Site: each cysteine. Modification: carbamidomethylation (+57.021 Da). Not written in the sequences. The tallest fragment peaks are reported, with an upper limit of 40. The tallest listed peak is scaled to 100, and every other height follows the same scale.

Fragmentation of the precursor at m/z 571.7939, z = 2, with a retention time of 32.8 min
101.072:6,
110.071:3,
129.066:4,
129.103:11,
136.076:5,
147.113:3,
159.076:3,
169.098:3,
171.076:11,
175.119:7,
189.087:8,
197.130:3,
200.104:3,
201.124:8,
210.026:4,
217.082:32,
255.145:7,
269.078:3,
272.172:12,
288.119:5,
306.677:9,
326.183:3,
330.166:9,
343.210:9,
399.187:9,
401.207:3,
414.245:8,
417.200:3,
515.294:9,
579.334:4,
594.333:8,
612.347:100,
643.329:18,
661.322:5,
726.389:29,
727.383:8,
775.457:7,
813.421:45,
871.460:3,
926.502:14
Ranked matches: {"TDLSNPTAAPR": 0.99}
Modifications: none; Elemental formula: C47H79N15O18; Matched intensity: 75%; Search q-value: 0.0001
Ion assignments: 169.10 [internal AP] | 175.12 [y1] | 189.09 [a2] | 201.12 [internal LS] | 217.08 [b2] | 255.15 [y2-NH3] | 272.17 [y2] | 306.68 [y6++] | 326.18 [y3-NH3] | 330.17 [b3] | 343.21 [y3] | 399.19 [b4-H2O] | 414.25 [y4] | 417.20 [b4] | 515.29 [y5] | 594.33 [y6-H2O] | 612.35 [y6] | 726.39 [y7] | 813.42 [y8] | 926.50 [y9]

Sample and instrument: Digested with trypsin. Fragmentation: HCD; instrument: Q Exactive.